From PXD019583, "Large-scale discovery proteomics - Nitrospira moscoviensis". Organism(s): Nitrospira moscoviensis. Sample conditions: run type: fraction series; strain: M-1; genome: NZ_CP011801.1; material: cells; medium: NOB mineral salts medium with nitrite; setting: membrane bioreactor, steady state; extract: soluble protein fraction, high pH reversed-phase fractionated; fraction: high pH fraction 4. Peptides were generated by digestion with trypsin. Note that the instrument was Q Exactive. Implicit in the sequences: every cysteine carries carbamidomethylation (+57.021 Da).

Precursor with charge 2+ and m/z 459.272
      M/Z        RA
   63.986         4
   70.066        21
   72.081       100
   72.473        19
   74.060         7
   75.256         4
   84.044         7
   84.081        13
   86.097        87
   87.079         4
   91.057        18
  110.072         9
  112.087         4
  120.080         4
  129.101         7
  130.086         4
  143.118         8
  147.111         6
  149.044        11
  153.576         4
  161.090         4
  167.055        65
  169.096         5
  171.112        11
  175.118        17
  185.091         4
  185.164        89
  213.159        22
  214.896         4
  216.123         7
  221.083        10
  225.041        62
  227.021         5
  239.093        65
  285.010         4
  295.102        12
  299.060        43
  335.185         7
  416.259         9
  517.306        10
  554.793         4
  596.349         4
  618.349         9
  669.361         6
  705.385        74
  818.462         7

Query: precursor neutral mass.
That works out to 916.529 Da: (m/z − 1.00728) × 2.

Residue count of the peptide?
Number of residues: 9.

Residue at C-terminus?
R, that is, arginine.

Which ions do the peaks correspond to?
y1 175.118, y4 416.259, y5 517.306, y6 618.349, y7 705.385, y8 818.462, b2 213.159, a2 185.164, internal GL-CO 143.118, internal GL 171.112, V immonium 72.081, T immonium 74.060, L/I immonium 86.097, R-NH3 immonium 112.087

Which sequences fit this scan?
{"VLSTTAGLR": 0.99}

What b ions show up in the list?
b2.